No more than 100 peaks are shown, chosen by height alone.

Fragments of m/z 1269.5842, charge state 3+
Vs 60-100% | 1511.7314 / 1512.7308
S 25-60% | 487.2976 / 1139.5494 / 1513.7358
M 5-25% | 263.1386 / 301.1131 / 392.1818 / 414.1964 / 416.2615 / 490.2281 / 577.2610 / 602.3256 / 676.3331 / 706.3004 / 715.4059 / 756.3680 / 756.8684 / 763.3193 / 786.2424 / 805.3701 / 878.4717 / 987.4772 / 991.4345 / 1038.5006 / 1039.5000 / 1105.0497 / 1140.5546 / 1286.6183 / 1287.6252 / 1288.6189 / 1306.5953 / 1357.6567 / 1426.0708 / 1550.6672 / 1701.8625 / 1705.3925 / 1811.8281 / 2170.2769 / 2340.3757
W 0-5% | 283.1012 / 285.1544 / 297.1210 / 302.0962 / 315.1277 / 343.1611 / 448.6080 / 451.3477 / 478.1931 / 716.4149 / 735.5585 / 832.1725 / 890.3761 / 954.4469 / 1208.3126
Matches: {"VYEGQVEVTGDEFNVESIDGQPGAFTC(+57.02)YLDAGLAR": 0.99}
Modifications: carbamidomethylation on C27
Formula: C166H248N42O59S
Calculated monoisotopic mass: 3805.7417 Da
Explained intensity: 84%
Cleavages seen: 16 of 34
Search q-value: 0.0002
Protein match: Large ribosomal subunit protein uL18 (RPL5, A0A671V307)
Organism: Sparus aurata
Observed mass: 3805.731 Da
Order not shown by the fragments: V1-Y2, G4-Q5, V8-I18, D19-Q21, P22-G23, G32-R35
Explained peaks:
1511.7314: y14
1512.7308: y14 isotope
1513.7358: y14 2nd isotope
1139.5494: y10
487.2976: y5
1286.6183: y11
756.3680: y14^2+
602.3256: y6
1287.6252: y11 isotope
416.2615: y4
1038.5006: y9
577.2610: b5
1140.5546: y10 isotope
805.3701: b7
878.4717: y8
756.8684: y14^2+ isotope
1357.6567: y12
1550.6672: b14-NH3
1288.6189: y11 2nd isotope
1039.5000: y9 isotope
414.1964: internal-EGQV
263.1386: b2
1811.8281: y17
987.4772: b9-H2O
676.3331: b6
715.4059: y7
490.2281: internal-EFNV
301.1131: internal-DGQ
392.1818: b3
285.1544: internal-GQV
954.4469: y18-NH3^2+
716.4149: y7 isotope
343.1611: internal-NVE
302.0962: internal-GDE
478.1931: internal-YEGQ
315.1277: internal-EGQ
297.1210: internal-EGQ-H2O

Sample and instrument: Species of origin: Sparus aurata. Sample conditions: material: liver; trial: hypoxia; time: 48 h. The digestion used trypsin. Acquired on Q Exactive.